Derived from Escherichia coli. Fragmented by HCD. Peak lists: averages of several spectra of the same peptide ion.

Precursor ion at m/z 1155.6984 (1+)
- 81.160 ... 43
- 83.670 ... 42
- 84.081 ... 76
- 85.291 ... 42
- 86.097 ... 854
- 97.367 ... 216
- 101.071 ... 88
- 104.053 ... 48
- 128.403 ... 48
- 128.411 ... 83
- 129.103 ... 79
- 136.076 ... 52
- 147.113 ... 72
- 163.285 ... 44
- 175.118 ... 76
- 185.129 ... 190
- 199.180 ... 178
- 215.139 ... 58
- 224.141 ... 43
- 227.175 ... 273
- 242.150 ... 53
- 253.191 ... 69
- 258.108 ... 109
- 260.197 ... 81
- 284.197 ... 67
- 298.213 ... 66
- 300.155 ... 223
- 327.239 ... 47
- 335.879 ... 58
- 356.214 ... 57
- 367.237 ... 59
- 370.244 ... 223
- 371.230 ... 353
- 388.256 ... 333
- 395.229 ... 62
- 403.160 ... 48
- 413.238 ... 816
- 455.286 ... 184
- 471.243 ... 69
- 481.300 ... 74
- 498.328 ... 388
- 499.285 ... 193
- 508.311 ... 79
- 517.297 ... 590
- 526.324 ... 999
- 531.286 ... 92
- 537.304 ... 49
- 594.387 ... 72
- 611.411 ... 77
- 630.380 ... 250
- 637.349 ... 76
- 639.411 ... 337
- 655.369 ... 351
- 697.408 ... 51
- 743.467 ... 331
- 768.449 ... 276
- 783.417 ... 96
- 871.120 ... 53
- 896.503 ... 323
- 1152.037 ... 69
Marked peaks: y1 147.113; y2 260.197; y3 388.256; y4 517.297; y5 630.380; y6 743.467; b2 185.129; b3 298.213; b4 413.238; b5 526.324; b6 639.411; b7 768.449; b8 896.503; y1-18 129.103; y3-18 370.244; y4-18 499.285; b5-18 508.311; a5 498.328; a6 611.411; LL-28 internal 199.180; LL internal 227.175; QI internal 242.150; EQ internal 258.108; ALD internal 300.155; LLE internal 356.214; LDLL internal 455.286; DLLE internal 471.243; imm(K-17) 84.081; imm(L/I) 86.097; imm(Q) 101.071
Likeliest peptide: LALDLLEQIK [near certain, 99%]
Formula: C53H94N12O16
Backbone bonds with an ion: 8 of 9
Protein match: Peptidyl-prolyl cis-trans isomerase C (ppiC, P0A9L5)
Location: 17-26